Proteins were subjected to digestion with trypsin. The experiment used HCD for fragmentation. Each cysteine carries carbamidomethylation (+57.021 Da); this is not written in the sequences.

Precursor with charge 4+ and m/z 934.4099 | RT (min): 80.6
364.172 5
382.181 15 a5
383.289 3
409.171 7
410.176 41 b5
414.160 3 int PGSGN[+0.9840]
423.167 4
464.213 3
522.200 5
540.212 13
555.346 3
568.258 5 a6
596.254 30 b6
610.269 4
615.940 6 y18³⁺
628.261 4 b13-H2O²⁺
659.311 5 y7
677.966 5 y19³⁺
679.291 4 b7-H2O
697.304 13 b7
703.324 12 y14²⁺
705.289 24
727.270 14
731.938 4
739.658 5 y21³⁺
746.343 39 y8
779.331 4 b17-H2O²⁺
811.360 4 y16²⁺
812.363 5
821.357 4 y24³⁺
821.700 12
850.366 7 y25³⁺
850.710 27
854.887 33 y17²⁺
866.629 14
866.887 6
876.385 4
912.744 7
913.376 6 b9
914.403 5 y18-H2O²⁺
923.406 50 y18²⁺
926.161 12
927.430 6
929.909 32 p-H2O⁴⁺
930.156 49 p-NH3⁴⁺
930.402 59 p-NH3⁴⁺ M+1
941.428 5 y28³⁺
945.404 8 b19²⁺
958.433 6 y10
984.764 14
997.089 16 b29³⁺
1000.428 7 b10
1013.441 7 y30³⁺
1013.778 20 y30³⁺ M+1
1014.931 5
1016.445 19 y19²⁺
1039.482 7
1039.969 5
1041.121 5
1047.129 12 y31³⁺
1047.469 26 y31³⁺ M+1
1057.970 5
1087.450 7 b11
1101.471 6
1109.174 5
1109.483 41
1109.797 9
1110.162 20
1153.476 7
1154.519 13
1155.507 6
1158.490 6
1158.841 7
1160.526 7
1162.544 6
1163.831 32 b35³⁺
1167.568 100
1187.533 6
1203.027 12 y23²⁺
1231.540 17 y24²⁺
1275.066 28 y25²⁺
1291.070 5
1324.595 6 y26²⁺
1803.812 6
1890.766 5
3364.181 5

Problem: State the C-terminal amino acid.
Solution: Arginine, written R.

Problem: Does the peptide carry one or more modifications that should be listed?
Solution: Yes, this peptide has deamidation on N35.

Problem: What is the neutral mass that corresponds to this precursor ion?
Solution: 3733.610 Da, which is the difference m/z − 1.00728 multiplied by 4.

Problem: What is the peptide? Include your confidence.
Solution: GSAGHWTSESSVSGSTGQWHSESGSFRPDSPGSGN[+0.9840]AR (near certain)